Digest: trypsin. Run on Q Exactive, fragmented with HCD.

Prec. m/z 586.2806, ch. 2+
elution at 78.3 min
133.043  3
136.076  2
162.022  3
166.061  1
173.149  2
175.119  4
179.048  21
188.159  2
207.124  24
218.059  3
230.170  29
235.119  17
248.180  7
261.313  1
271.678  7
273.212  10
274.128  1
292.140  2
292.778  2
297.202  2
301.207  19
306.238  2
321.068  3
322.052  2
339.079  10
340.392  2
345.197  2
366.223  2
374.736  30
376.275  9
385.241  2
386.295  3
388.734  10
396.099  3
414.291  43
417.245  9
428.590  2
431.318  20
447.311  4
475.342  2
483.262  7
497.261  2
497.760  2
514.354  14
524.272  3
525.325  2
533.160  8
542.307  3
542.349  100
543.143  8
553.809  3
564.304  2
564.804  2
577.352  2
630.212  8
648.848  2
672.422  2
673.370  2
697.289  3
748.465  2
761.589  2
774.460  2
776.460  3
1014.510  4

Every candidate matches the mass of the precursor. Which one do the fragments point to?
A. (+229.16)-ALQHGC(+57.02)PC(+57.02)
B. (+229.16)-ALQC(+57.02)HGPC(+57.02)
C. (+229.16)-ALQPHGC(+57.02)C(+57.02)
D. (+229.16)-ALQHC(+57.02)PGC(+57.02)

C, that is, (+229.16)-ALQPHGC(+57.02)C(+57.02). Ion matches (b and y): 6 for A, 6 for B, 12 for C and 6 for D.

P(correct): 0.99
Peak labels: y1 = 179.05, y2 = 339.08, y3 = 396.10, y4 = 533.16, y5 = 630.21, b1 = 301.21, b2 = 414.29, b3 = 542.35, b5 = 776.46, b5++ = 388.73, b6++ = 417.25, b7++ = 497.26, y2-H2O = 321.07, b3-NH3 = 525.33, a1 = 273.21, a2 = 386.30, a3 = 514.35, a5 = 748.47, internal PH-CO = 207.12, internal GC(+57.02) = 218.06, internal PH = 235.12, internal PHG = 292.14, imm. C(cam) = 133.04, tag ion = 230.17, b7++ iso1 = 497.76